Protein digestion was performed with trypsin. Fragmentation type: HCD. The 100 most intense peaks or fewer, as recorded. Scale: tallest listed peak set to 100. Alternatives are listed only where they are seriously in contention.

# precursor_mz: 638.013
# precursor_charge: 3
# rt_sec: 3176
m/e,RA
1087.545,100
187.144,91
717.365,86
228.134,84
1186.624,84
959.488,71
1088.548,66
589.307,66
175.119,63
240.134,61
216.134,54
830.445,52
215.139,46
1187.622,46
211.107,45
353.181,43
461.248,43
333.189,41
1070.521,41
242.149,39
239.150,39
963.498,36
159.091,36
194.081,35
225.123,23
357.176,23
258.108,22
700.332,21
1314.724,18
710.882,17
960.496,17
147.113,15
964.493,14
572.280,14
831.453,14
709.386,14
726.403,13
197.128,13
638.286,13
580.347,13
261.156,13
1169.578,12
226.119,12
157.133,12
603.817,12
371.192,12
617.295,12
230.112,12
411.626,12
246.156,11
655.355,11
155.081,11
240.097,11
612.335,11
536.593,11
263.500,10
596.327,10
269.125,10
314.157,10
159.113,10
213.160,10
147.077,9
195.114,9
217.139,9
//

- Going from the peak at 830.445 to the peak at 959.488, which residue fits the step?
  They sit 129.043 apart, and that matches glutamate (E) (residue mass 129.043).

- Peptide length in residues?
  16 residues in total.

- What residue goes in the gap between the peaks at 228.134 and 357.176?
  Measured gap 129.042 versus residue mass 129.043: a match to glutamate (E).

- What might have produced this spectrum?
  {"VQELQKVQELQQQSAR": "99%"}

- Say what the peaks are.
  175.119: y1; 246.156: y2; 333.189: y3; 461.248: y4; 589.307: y5; 717.365: y6; 830.445: y7; 959.488: y8; 1087.545: y9; 1186.624: y10; 1314.724: y11; 228.134: b2; 357.176: b3; 726.403: b6; 572.280: y5-NH3; 700.332: y6-NH3; 1070.521: y9-NH3; 1169.578: y10-NH3; 211.107: b2-NH3; 709.386: b6-NH3; 230.112: internal QE-CO; 240.097: internal QE-H2O; 242.149: internal LQ; 258.108: internal QE; 353.181: internal QEL-H2O; 371.192: internal QEL; 831.453: y7 isotope; 960.496: y8 isotope; 1088.548: y9 isotope; 1187.622: y10 isotope

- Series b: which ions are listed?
  b2, b3 and b6.

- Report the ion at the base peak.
  The peak at m/z 1087.545 is y9: the last 9 residues (QELQQQSAR), charge 1+.

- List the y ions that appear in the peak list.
  y1, y2, y3, y4, y5, y6, y7, y8, y9, y10 and y11.